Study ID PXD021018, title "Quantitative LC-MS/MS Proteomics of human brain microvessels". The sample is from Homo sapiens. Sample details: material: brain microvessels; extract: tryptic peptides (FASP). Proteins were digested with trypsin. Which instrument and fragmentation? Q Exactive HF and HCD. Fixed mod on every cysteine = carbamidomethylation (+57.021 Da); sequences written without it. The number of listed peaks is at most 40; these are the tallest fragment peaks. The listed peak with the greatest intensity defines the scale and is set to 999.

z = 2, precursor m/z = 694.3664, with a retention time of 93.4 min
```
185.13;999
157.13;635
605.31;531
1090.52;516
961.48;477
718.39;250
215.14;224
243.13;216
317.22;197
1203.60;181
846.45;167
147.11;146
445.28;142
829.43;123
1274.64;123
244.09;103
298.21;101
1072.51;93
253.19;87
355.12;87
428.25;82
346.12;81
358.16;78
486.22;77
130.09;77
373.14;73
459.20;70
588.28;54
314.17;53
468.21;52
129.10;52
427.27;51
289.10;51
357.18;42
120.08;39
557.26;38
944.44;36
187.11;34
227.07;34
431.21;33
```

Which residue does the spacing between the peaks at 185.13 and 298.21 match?
The separation is 113.08, consistent with leucine or isoleucine (L/I) at residue mass 113.08.

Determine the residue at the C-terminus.
K (lysine).

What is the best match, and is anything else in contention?
1. IAIEDQICQGLK	99%

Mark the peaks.
129.10,y1-H2O
130.09,y1-NH3
147.11,y1
157.13,a2
185.13,b2
215.14,internal-IE-CO
243.13,internal-IE
244.09,internal-DQ
289.10,internal-CQ
298.21,b3
314.17,internal-AIE
317.22,y3
346.12,internal-CQG
355.12,internal-EDQ-H2O
357.18,internal-DQI
358.16,internal-IED
373.14,internal-EDQ
427.27,y4-H2O
428.25,y4-NH3
445.28,y4
459.20,internal-ICQG
486.22,internal-IEDQ
588.28,y5-NH3
605.31,y5
718.39,y6
829.43,y7-NH3
846.45,y7
944.44,y8-NH3
961.48,y8
1072.51,y9-H2O
1090.52,y9
1203.60,y10
1274.64,y11

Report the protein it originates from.
Non-selective voltage-gated ion channel VDAC2 (VDAC2, P45880), residues 96 to 107.

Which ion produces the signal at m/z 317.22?
The ion y3 accounts for m/z 317.22: the last 3 residues (GLK), charge 1+.

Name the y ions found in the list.
y1, y3, y4, y5, y6, y7, y8, y9, y10 and y11.